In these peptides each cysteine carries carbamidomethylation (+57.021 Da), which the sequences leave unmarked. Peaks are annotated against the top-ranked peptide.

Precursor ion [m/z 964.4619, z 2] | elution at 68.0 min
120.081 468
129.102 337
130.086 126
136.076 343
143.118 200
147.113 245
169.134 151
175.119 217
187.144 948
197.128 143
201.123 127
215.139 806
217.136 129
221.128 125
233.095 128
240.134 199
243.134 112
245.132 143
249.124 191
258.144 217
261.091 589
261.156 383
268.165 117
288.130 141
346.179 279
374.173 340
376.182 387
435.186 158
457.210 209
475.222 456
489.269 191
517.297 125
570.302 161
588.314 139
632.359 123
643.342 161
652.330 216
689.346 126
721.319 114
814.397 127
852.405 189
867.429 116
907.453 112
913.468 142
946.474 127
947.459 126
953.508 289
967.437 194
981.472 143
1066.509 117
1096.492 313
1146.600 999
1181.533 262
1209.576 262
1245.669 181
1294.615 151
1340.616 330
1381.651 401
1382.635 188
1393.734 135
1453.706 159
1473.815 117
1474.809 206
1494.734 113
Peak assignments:
147.113  y1 +K
261.156  y2 +N
376.182  y3 +N(+0.98)
489.269  y4 +I
652.330  y5 +Y
867.429  y7 +SQ
981.472  y8 +N
1096.492  y9 +D
1209.576  y10 +I
1340.616  y11 +M
1453.706  y12 +I
215.139  b2 +TI
346.179  b3 +M
475.222  b4 +E
947.459  b8
129.102  y1-H2O
130.086  y1-NH3
197.128  b2-H2O
457.210  b4-H2O
570.302  b5-H2O
187.144  a2
217.136  int IM-CO
233.095  int ME-CO
243.134  int EI
245.132  int IM
261.091  int ME
374.173  int IME
136.076  imm. Y
Hits:
#1 TIMEIMIDNSQYIN(+0.98)NK | probable
Calculated monoisotopic mass: 1926.9067 Da | Intensity explained: 53% | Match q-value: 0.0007 | Observed mass: 1926.909 Da

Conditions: Conditions of this sample: organism: Metallosphaera javensis; material: whole cells; treatment: none (host monoculture). Proteins were cut into peptides with trypsin. The fragmentation method was HCD, and the measurements were made on Orbitrap Exploris 480.